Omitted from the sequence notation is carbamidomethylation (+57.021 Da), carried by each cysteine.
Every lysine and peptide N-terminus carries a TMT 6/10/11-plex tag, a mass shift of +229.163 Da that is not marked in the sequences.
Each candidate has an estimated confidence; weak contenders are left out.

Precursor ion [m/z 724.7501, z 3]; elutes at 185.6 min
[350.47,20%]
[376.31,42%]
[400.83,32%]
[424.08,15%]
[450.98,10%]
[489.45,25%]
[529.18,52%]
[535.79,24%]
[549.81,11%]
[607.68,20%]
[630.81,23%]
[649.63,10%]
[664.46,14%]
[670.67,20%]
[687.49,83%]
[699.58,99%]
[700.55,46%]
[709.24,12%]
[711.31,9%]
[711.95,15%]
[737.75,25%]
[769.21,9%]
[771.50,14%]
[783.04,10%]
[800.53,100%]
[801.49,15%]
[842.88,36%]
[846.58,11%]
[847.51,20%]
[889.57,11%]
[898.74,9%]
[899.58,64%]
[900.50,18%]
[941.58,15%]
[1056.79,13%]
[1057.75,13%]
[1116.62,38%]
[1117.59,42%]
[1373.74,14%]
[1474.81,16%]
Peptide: QEQGVESEPLFPILK - 0.99
Theoretical neutral mass: 2171.2244 Da
Mass error: +1.9 ppm
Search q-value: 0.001
From protein: Splicing factor Cactin (CACTIN, Q8WUQ7)
Species: Homo sapiens
Matched peaks: y4²⁺ (350.47), y1 (376.31), y5²⁺ (424.08), b6²⁺ (450.98), y2 (489.45), y7²⁺ (529.18), b8-H2O²⁺ (549.81), b9²⁺ (607.68), y4 (699.58), y4 13C (700.55), b11²⁺ (737.75), b5 (771.50), b13²⁺ (842.88), y5 (846.58), y7 (1056.79), b8 (1116.62)

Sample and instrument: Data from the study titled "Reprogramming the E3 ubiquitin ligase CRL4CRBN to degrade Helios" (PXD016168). Taxon: Homo sapiens. Recorded for this sample: run type: fraction series; strain: Jurkat; material: cells; health: T-cell acute lymphoblastic leukemia cell line; time: 4 hours; tmt channels: vehicle (DMSO) x3, ALV1 1 µM, ALV2 1 µM; fraction: 10. Protease for the digest: trypsin. Spectra were acquired by CID fragmentation; the instrument was Orbitrap Fusion Lumos. The fragment scans are low resolution (about ±0.5 m/z).